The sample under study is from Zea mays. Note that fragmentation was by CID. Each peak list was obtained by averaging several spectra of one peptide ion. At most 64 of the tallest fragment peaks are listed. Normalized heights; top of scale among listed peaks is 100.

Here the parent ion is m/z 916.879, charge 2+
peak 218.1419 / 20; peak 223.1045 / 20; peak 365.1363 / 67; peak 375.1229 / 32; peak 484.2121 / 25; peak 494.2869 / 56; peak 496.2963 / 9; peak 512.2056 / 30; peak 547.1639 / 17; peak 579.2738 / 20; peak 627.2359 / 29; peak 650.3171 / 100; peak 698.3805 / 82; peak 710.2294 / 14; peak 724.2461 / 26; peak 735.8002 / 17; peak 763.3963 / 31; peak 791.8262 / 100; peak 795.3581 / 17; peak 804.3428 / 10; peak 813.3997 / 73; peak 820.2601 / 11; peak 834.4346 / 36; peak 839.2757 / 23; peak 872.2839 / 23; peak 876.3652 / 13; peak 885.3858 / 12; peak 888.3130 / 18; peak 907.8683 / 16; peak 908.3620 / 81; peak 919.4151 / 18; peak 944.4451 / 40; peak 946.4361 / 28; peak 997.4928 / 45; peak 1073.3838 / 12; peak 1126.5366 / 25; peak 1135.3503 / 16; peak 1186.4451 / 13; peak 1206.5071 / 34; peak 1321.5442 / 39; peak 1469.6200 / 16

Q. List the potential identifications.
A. SYNFDN[Deamidated]M[Oxidation]MDGFYIAK
Conf.: 0.95

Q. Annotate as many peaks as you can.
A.
218.1419 → y(2)
223.1045 → a(2)
365.1363 → b(3)
484.2121 → a(4)
494.2869 → y(4)
512.2056 → b(4)
627.2359 → b(5)
698.3805 → y(6)
724.2461 → b(6)-H2O
791.8262 → y(13)(2+)
813.3997 → y(7)
872.2839 → b(7)-NH3
907.8683 → prec-H2O(2+)
908.3620 → prec-NH3(2+)
944.4451 → y(8)
1135.3503 → b(9)
1206.5071 → y(10)
1321.5442 → y(11)

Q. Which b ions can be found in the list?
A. b3, b4, b5 and b9.

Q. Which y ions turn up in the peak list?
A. y2, y4, y6, y7, y8, y10, y11 and y13.

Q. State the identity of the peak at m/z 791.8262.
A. m/z 791.8262 is labelled y(13)(2+), which refers to the last 13 residues (NFDNMMDGFYIAK), charge 2+.